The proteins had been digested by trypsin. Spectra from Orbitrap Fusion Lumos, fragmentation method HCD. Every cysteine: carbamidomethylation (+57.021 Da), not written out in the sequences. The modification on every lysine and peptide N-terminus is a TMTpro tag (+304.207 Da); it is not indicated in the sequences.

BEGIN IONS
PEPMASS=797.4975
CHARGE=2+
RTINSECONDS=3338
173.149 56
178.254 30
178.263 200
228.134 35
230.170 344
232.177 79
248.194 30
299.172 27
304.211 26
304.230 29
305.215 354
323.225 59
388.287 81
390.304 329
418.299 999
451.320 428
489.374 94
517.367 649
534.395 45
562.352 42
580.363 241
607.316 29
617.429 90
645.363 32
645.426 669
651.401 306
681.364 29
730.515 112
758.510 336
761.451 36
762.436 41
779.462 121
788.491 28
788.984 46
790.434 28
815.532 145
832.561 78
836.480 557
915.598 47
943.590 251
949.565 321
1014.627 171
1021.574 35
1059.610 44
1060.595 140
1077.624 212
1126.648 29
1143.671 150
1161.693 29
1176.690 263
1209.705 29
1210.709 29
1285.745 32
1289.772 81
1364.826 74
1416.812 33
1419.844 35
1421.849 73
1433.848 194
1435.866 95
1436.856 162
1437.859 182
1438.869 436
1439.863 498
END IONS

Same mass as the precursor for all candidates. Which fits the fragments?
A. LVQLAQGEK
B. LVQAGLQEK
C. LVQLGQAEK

C fits best. Matches (b and y ions) = 12 for A, 10 for B and 16 for C.

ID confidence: 0.99
Interpreted peaks: 228.134 internal VQ; 299.172 internal QLG; 305.215 whole tag; 390.304 a1; 418.299 b1; 451.320 y1; 489.374 a2; 517.367 b2; 562.352 y2-H2O; 580.363 y2; 617.429 a3; 645.426 b3; 651.401 y3; 730.515 a4; 758.510 b4; 761.451 y4-H2O; 762.436 y4-NH3; 779.462 y4; 788.491 precursor-H2O²⁺; 788.984 precursor-NH3²⁺; 815.532 b5; 836.480 y5; 915.598 a6; 943.590 b6; 949.565 y6; 1014.627 b7; 1059.610 y7-H2O; 1060.595 y7-NH3; 1077.624 y7; 1126.648 b8-NH3; 1143.671 b8; 1176.690 y8